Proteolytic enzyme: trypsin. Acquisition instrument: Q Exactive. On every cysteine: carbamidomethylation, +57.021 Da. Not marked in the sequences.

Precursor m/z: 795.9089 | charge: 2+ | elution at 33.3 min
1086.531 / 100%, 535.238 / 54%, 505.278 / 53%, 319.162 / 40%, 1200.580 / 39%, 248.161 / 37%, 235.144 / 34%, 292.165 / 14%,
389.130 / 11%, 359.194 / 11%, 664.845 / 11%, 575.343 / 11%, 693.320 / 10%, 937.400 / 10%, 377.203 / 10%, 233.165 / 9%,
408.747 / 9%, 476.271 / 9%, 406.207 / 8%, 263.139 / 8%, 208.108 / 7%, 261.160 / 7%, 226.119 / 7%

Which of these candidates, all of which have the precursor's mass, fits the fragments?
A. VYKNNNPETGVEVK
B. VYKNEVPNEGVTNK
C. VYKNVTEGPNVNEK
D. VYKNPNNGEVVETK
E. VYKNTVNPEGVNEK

Final answer: D, VYKNPNNGEVVETK.

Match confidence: very strong
Fragment assignments: y2 = 248.161; y3 = 377.203; y4 = 476.271; y5 = 575.343; y10 = 1086.531; y11 = 1200.580; y12(2+) = 664.845; b2 = 263.139; b4 = 505.278; y3-H2O = 359.194; a2 = 235.144; internal YK = 292.165; internal YKN = 406.207